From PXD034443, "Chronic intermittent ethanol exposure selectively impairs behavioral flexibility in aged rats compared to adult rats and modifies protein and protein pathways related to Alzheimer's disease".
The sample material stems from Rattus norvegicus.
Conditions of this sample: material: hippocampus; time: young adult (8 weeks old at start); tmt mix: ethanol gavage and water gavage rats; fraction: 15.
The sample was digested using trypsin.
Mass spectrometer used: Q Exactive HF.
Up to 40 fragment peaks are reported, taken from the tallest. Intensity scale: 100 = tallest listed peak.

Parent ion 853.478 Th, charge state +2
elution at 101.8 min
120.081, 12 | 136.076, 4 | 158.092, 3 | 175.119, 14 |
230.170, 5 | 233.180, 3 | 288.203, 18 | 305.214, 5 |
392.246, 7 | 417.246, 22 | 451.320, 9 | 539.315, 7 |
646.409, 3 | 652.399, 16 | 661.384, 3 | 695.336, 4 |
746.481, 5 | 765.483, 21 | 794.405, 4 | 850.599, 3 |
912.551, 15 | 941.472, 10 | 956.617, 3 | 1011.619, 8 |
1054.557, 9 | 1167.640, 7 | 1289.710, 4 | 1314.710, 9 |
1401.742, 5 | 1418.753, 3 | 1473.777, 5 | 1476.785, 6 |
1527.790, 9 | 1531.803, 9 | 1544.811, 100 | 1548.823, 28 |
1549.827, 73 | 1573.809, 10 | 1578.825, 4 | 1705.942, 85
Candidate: [TMTpro]-SFLIFVYDEIR
How sure: near certain, 99%
Calculated monoisotopic mass: 1704.9411 Da | From protein: Sodium/potassium-transporting ATPase subunit alpha-3 (Atp1a3, P06687) | Location: 985-995 | Measured neutral mass: 1704.941 Da | Specificity: one end was not made by the enzyme | Stretches of unproven order: Y7-D8
Assignments: imm. F = 120.081 | imm. Y = 136.076 | y1-NH3 = 158.092 | y1 = 175.119 | y2 = 288.203 | tag ion = 305.214 | b1 = 392.246 | y3 = 417.246 | b2 = 539.315 | b3 = 652.399 | y5 = 695.336 | b4 = 765.483 | y6 = 794.405 | b5 = 912.551 | y7 = 941.472 | b6 = 1011.619 | y8 = 1054.557 | y9 = 1167.640 | b8 = 1289.710 | y10 = 1314.710 | b9 = 1418.753 | precursor = 1705.942